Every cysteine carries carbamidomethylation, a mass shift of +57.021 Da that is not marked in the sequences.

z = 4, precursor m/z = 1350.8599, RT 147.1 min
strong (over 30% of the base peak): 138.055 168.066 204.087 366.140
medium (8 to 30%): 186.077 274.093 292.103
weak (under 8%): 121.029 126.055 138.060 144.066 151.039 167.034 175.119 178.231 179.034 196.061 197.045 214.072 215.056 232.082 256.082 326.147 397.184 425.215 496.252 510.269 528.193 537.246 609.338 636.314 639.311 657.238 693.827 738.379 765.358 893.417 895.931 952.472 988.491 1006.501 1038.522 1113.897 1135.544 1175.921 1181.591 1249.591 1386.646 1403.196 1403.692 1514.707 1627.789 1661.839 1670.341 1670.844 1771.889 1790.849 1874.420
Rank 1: VPNNALEGLENLTALYLQHNEIQEVGSSMR plus an N-glycan near 2061 Da; its composition is open
Assignment confidence: very likely
Measured neutral mass: 5399.410 Da
What each peak is:
138.06  HexNAc fragment
144.07  HexNAc fragment
168.07  HexNAc-2H2O
175.12  y1
186.08  HexNAc-H2O
204.09  HexNAc
326.15  int(PNN)
366.14  HexHexNAc
397.18  int(PNNA)
425.22  b4
496.25  b5
510.27  int(PNNAL)
528.19  Hex2HexNAc
537.25  y5
609.34  b6
636.31  y6
639.31  int(PNNALE)
693.83  y12++
738.38  b7
765.36  y7
893.42  y8
895.93  y15++
952.47  y16++
988.49  y9-H2O
1006.50  y9
1038.52  y18++
1113.90  Y0+++
1135.54  y10
1181.59  Y1+++
1249.59  y11
1386.65  y12
1514.71  y13
1627.79  y14
1670.34  Y0++
1670.84  Y0++ M+1
1771.89  Y1++
1790.85  y15

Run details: The sample material stems from Homo sapiens. Recorded for this sample: material: annulus fibrosus; clinical group: adolescent idiopathic scoliosis (young, non-degenerated); treatment: ex vivo explant culture with heavy arginine and lysine in hypoxia (1% oxygen); time: 7 days; medium: arginine- and lysine-free alpha-MEM with 10% dialysed FBS, Arg6 and Lys4. Protease for the digest: trypsin. Fragmentation: HCD; instrument: Orbitrap Fusion Lumos.